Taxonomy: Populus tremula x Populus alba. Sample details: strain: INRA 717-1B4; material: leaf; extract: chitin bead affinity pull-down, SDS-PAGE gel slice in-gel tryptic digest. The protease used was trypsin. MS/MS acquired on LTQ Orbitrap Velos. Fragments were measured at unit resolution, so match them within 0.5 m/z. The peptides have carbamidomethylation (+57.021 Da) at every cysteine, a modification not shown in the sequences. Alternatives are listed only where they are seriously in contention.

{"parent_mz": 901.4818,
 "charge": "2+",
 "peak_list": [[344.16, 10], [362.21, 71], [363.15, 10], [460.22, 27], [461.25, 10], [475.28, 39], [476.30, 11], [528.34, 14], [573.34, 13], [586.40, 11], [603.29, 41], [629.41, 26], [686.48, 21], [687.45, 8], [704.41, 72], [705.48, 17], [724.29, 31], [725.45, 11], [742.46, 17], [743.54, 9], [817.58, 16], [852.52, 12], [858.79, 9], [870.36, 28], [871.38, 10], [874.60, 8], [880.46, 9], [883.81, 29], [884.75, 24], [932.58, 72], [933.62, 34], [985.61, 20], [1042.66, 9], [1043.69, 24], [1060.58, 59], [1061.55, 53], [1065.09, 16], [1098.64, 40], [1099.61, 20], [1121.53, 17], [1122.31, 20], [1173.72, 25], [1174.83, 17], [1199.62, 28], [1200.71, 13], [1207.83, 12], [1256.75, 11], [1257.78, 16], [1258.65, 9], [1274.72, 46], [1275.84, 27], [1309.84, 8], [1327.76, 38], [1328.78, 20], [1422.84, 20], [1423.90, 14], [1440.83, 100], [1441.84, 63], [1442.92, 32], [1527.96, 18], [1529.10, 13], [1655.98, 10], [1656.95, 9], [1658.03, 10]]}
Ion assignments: y3+ +SQK at 362.21, y4+ +I at 475.28, y5+ +Q at 603.29, y6+ +T at 704.41, y7+ +I at 817.58, y8+ +D at 932.58, y9+ +Q at 1060.58, y10+ +L at 1173.72, y11+ +T at 1274.72, b5+ at 528.34, b6+ +T at 629.41, b7+ +L at 742.46, b8+ +Q at 870.36, b9+ +D at 985.61, b10+ +I at 1098.64, b11+ +T at 1199.62, b12+ +Q at 1327.76, b13+ +I at 1440.83, b14+ +S at 1527.96, b15+ +Q at 1655.98, y3-H2O+ at 344.16, y5-NH3+ at 586.40, y6-H2O+ at 686.48, y9-H2O+ at 1042.66, y11-H2O+ at 1256.75, y11-NH3+ at 1257.78, b7-H2O+ at 724.29, b8-H2O+ at 852.52, b13-H2O+ at 1422.84, y3+ 13C at 363.15, y4+ 13C at 476.30, y6-H2O+ 13C at 687.45, y6+ 13C at 705.48, b7-H2O+ 13C at 725.45, b7+ 13C at 743.54, b8+ 13C at 871.38, y8+ 13C at 933.62, b10+ 13C at 1099.61, y10+ 13C at 1174.83, b11+ 13C at 1200.71, y11-NH3+ 13C at 1258.65, y11+ 13C at 1275.84, b12+ 13C at 1328.78, b13-H2O+ 13C at 1423.90, b13+ 13C at 1441.84, b14+ 13C at 1529.10, b15+ 13C at 1656.95
Peptide call: AIDEVTLQDITQISQK
Est. probability: 99%
Modifications: none
Monoisotopic mass: 1800.9469 Da
Precursor error: +1.2 ppm
Bond coverage: 11 of 15
Measured neutral mass: 1800.949 Da